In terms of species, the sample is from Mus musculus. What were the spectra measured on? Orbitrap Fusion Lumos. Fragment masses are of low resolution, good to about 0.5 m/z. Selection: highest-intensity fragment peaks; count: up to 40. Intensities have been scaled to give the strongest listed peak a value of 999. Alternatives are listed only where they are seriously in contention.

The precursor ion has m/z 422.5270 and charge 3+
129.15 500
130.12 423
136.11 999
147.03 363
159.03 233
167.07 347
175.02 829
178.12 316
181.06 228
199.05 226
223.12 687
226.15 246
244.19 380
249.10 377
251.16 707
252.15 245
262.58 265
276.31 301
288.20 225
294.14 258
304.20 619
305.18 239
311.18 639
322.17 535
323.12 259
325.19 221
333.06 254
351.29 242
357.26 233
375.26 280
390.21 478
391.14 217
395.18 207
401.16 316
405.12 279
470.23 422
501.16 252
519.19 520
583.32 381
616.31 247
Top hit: HIAFT(+79.97)PESQR
Estimated confidence: 0.99
Formula: C52H81N16O19P | Error: -0.8 ppm | Bonds covered: 5 of 9 | Protein's organism: Mus musculus | Measured neutral mass: 1264.559 Da
Peak annotations: 175.02 y1 | 519.19 y4 | 616.31 y5 | 251.16 b2 | 322.17 b3 | 304.20 b3-H2O | 325.19 b6-H3PO4++ | 223.12 a2 | 294.14 a3